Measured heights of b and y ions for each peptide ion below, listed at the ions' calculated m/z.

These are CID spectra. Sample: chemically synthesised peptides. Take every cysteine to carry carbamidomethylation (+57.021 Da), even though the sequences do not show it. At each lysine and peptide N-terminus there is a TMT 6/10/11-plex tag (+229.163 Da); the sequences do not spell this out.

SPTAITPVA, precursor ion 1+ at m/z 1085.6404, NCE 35
317.202  200 "b1", 515.303  600 "b3", 586.340  3201 "b4",
699.424  6201 "b5", 769.445  900 "y8", 800.472  10000 "b6",
897.524  200 "b7", 996.593  3000 "b8"

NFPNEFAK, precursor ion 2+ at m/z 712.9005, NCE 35
344.213  3101 "b1", 376.276  1300 "y1", 447.313  1200 "y2",
467.763  100 "y6++", 491.282  4099 "b2", 541.298  200 "y7++",
588.334  100 "b3", 594.381  2100 "y3", 702.377  400 "b4",
723.424  400 "y4", 831.420  1700 "b5", 837.467  600 "y5",
934.520  10000 "y6", 978.488  1100 "b6", 1049.525  1300 "b7",
1081.588  2500 "y7"

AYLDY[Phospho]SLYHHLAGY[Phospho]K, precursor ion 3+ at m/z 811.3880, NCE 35
301.207  600 "b1", 374.186  100 "y4++", 376.276  4299 "y1",
430.728  200 "y5++", 464.271  800 "b2", 499.257  1400 "y6++",
577.355  600 "b3", 619.305  1200 "y2", 676.327  5098 "y3",
692.382  3101 "b4", 705.860  1000 "y9++", 718.328  2700 "b9++",
747.364  10000 "y4", 749.376  1200 "y10++", 786.858  6602 "b10++",
843.400  1899 "b11++", 860.448  3000 "y5", 870.891  1899 "y11++",
878.919  5200 "b12++", 907.429  900 "b13++", 928.405  600 "y12++",
935.411  600 "b5", 984.947  1000 "y13++", 997.507  1801 "y6",
1022.443  600 "b6", 1028.944  1500 "b14++", 1066.478  400 "y14++",
1134.566  900 "y7", 1135.527  1400 "b7", 1297.629  200 "y8",
1298.591  2100 "b8", 1435.650  700 "b9"

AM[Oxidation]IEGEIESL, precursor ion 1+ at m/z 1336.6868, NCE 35
448.243  500 "b2", 561.327  700 "b3", 647.325  300 "y6",
690.369  2400 "b4", 747.391  600 "b5", 876.433  6001 "b6",
889.451  100 "y8", 989.518  5098 "b7", 1036.487  300 "y9",
1118.560  8301 "b8", 1205.592  10000 "b9"

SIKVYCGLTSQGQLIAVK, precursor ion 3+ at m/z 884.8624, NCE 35
317.202  357 "b1", 376.276  5000 "y1", 430.286  714 "b2",
443.810  714 "b4++", 475.344  2500 "y2", 525.342  1071 "b5++",
543.348  714 "y8++", 546.381  5356 "y3", 586.864  714 "y9++",
605.357  1071 "b6++", 633.868  1428 "b7++", 637.388  714 "y10++",
659.465  6069 "y4", 690.410  3215 "b8++", 693.930  714 "y11++",
722.440  357 "y12++", 740.934  2500 "b9++", 772.549  3572 "y5",
784.450  4644 "b10++", 787.544  1428 "b3", 802.456  1071 "y13++",
848.479  8569 "b11++", 876.990  357 "b12++", 886.613  357 "b4",
900.608  714 "y6", 933.521  714 "y15++", 941.019  10000 "b13++",
957.629  3572 "y7", 997.561  5713 "b14++", 1049.676  714 "b5",
1054.103  8569 "b15++", 1085.688  1428 "y8", 1089.621  4644 "b16++",
1139.156  2142 "b17++", 1168.692  357 "y17++", 1172.720  1428 "y9",
1209.707  1071 "b6", 1266.728  714 "b7", 1273.768  1071 "y10",
1379.812  714 "b8", 1480.860  357 "b9"

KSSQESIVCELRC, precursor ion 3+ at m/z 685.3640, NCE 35
294.218  404 "b1++", 335.150  303 "y2", 337.734  404 "b2++",
369.157  101 "y5++", 381.250  1010 "b3++", 445.279  1919 "b4++",
448.234  5557 "y3", 509.800  4243 "b5++", 518.749  202 "y8++",
553.316  6060 "b6++", 577.276  1010 "y4", 583.271  101 "y9++",
587.428  1212 "b1", 609.858  4749 "b7++", 647.300  303 "y10++",
659.393  4141 "b8++", 674.460  202 "b2", 734.332  101 "y12++",
737.307  2827 "y5", 739.408  3232 "b9++", 761.492  303 "b3",
803.929  10000 "b10++", 836.375  3940 "y6", 860.471  1919 "b11++",
889.551  404 "b4", 938.522  808 "b12++", 949.459  9497 "y7",
1018.593  404 "b5", 1036.491  2222 "y8", 1105.625  303 "b6",
1165.534  707 "y9", 1218.709  404 "b7", 1293.593  202 "y10",
1317.778  404 "b8", 1380.625  202 "y11", 1467.657  303 "y12"

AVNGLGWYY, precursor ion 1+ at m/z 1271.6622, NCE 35
400.276  700 "b2", 514.319  1600 "b3", 571.340  2200 "b4",
684.424  3999 "b5", 741.446  5400 "b6", 872.394  200 "y7",
927.525  8799 "b7", 971.462  100 "y8", 1090.588  10000 "b8"